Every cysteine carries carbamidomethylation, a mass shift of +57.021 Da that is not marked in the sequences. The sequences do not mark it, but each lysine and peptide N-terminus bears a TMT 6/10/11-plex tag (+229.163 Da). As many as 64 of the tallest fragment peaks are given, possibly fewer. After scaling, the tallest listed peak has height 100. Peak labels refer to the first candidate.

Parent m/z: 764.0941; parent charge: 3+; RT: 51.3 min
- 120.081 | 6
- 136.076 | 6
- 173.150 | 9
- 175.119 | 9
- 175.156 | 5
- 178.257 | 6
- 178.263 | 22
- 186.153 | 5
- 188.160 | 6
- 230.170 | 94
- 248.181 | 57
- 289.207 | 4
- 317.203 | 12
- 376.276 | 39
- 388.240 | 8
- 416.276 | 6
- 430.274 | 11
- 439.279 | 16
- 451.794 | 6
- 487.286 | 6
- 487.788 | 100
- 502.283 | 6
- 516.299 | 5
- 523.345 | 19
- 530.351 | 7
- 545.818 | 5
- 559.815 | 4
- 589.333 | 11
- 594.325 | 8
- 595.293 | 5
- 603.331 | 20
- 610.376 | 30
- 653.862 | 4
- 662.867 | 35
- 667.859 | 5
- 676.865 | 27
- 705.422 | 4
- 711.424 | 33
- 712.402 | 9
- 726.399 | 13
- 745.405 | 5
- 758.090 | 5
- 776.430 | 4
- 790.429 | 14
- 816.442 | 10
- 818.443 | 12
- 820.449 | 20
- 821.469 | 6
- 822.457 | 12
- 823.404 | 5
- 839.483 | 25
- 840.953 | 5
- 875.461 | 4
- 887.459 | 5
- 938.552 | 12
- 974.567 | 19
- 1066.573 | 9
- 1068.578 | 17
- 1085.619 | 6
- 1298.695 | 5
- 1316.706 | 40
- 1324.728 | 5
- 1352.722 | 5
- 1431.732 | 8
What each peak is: 120.081: F immonium | 230.170: whole tag | 289.207: a1 | 317.203: b1 | 376.276: y1 | 388.240: b2 | 430.274: b4++ | 487.788: b5++ | 502.283: b3 | 516.299: b6++ | 523.345: y2 | 559.815: b7++ | 594.325: b8-H2O++ | 603.331: b8++ | 610.376: y3 | 667.859: b9-H2O++ | 676.865: b9++ | 711.424: y4 | 726.399: b10++ | 758.090: precursor-H2O+++ | 790.429: b11++ | 821.469: y5-H2O | 822.457: y5-NH3 | 839.483: y5 | 840.953: b12++ | 875.461: b13-H2O++ | 938.552: y6 | 974.567: b5 | 1085.619: y7 | 1298.695: y10-H2O | 1316.706: y10 | 1324.728: a9 | 1352.722: b9 | 1431.732: y11
Interpretation: SANKN(deam)GSSFVQTSFK (confidence 99%)
Share of listed intensity explained: 65%

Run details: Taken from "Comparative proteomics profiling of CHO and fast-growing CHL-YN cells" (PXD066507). organism=Cricetulus griseus. Conditions of this sample: tmt channels: CHO-K1-IgG cells, CHL-YN-IgG cells, lung tissue (triplicates); fraction: 12. Digestion of the proteins employed trypsin. Instrument and fragmentation method: Orbitrap Fusion Lumos, HCD.